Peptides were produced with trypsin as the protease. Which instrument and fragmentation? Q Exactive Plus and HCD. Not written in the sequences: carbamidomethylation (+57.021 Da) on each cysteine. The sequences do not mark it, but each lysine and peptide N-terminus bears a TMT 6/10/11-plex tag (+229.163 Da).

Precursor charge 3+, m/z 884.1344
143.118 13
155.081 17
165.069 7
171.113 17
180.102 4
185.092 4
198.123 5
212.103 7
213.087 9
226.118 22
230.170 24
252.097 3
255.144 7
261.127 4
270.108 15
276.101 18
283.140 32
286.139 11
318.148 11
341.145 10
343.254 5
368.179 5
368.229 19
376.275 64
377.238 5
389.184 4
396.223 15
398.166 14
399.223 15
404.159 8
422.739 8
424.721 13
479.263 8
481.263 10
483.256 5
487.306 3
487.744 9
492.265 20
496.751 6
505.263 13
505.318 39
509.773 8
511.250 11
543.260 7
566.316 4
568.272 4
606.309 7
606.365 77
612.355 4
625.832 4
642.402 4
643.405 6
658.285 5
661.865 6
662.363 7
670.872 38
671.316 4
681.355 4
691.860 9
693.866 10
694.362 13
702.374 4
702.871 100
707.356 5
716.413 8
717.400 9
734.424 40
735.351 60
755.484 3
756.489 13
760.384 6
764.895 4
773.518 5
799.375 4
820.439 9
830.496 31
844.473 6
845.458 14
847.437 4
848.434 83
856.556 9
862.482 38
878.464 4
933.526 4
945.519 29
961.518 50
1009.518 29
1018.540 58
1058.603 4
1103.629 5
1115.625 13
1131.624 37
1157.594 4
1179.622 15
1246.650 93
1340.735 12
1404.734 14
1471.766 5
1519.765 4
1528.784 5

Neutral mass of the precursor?
Result 2649.381 Da; calc: (m/z − 1.00728) × 3.

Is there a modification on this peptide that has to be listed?
Yes. On the peptide: oxidation on M15.

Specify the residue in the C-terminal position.
Residue: lysine (K).

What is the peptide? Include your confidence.
FDNEIIGIDPGAGIM[+15.9949]QQTEK
ID confidence: 99%

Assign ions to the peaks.
y1 376.28
y2 505.32
y3 606.37
y4 734.42
y5 862.48
y6 1009.52
y6^2 505.26
y8 1179.62
y9^2 625.83
y11 1404.73
y11^2 702.87
y12 1519.77
y12^2 760.38
b1 377.24
b2 492.27
b3 606.31
b4 735.35
b5 848.43
b6 961.52
b7 1018.54
b8 1131.62
b9 1246.65
b12 1471.77
b13 1528.78
y2-18 487.31
y4-18 716.41
y4-17 717.40
y5-18 844.47
y5-17 845.46
y5-18^2 422.74
y6-64 945.52
y6-17^2 496.75
y7-64 1058.60
y8-64 1115.63
y11-64 1340.74
y11-64^2 670.87
y11-18^2 693.87
y11-17^2 694.36
a4 707.36
a5 820.44
a6 933.53
a8 1103.63
IG-28 internal 143.12
PG internal 155.08
IG internal 171.11
DP-28 internal 185.09
DP internal 213.09
PGA internal 226.12
IM[+15.9949] internal 261.13
DPG internal 270.11
M[+15.9949]Q internal 276.10
PGAG internal 283.14
GID internal 286.14
GIM[+15.9949] internal 318.15
DPGA internal 341.15
IM[+15.9949]Q internal 389.18
PGAGI internal 396.22
IGID internal 399.22
M[+15.9949]QQ internal 404.16
PGAGIM[+15.9949] internal 543.26
cleaved tag 230.17